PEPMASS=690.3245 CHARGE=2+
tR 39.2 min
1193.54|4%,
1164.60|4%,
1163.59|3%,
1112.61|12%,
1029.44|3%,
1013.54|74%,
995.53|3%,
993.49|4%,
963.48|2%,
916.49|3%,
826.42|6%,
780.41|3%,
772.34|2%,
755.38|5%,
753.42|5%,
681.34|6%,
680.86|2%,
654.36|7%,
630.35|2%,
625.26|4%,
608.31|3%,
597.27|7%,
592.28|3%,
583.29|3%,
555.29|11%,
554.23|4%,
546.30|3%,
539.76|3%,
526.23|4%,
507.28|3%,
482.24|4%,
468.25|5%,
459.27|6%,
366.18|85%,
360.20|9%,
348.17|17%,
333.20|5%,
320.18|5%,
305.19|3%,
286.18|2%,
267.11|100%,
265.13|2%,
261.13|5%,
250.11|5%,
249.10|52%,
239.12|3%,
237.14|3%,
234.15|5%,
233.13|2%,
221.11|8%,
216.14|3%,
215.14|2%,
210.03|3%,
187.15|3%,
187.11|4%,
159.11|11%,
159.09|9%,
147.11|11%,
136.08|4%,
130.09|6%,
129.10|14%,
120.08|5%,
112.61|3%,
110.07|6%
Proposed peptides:
1. SVDDHAFSSTWK (firm, 99%)
Modified residues: none
Chemical formula: C61H86N16O21
Calculated monoisotopic mass: 1378.6153 Da
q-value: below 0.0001
Residues the ladder does not order: S1-V2, S8-T10
What each peak is:
1193.54|4% <y10>,
1164.60|4% <unassigned>,
1163.59|3% <unassigned>,
1112.61|12% <unassigned>,
1029.44|3% <b10-H2O>,
1013.54|74% <unassigned>,
995.53|3% <unassigned>,
993.49|4% <unassigned>,
963.48|2% <y8>,
916.49|3% <unassigned>,
826.42|6% <y7>,
780.41|3% <unassigned>,
772.34|2% <b7>,
755.38|5% <y6>,
753.42|5% <unassigned>,
681.34|6% <unassigned>,
680.86|2% <unassigned>,
654.36|7% <unassigned>,
630.35|2% <unassigned>,
625.26|4% <b6>,
608.31|3% <y5>,
597.27|7% <y10++>,
592.28|3% <unassigned>,
583.29|3% <unassigned>,
555.29|11% <unassigned>,
554.23|4% <b5>,
546.30|3% <unassigned>,
539.76|3% <y9++>,
526.23|4% <a5>,
507.28|3% <unassigned>,
482.24|4% <y8++>,
468.25|5% <unassigned>,
459.27|6% <unassigned>,
366.18|85% <unassigned>,
360.20|9% <unassigned>,
348.17|17% <unassigned>,
333.20|5% <y2>,
320.18|5% <unassigned>,
305.19|3% <unassigned>,
286.18|2% <unassigned>,
267.11|100% <unassigned>,
265.13|2% <unassigned>,
261.13|5% <unassigned>,
250.11|5% <unassigned>,
249.10|52% <unassigned>,
239.12|3% <unassigned>,
237.14|3% <unassigned>,
234.15|5% <unassigned>,
233.13|2% <unassigned>,
221.11|8% <unassigned>,
216.14|3% <unassigned>,
215.14|2% <unassigned>,
210.03|3% <unassigned>,
187.15|3% <unassigned>,
187.11|4% <b2>,
159.11|11% <a2>,
159.09|9% <immonium W>,
147.11|11% <y1>,
136.08|4% <unassigned>,
130.09|6% <y1-NH3>,
129.10|14% <y1-H2O>,
120.08|5% <immonium F>,
112.61|3% <unassigned>,
110.07|6% <immonium H>
Probable co-eluting peptide: EHVPYVVSYASK, 2+, precursor 689.86. Ions: y2 234.15, b2 267.11, y3 305.19, b3 366.18, y4 468.25, y5 555.29, y6 654.36, y7 753.42, y8 916.49, y9 1013.54, y10 1112.61

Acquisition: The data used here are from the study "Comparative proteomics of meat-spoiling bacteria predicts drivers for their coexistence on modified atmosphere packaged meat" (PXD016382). Sample conditions: material: bacterial cells; medium: meat simulation medium; time: exponential growth phase. Enzymatic digestion was performed using trypsin. Recorded with HCD fragmentation (instrument: Q Exactive HF-X).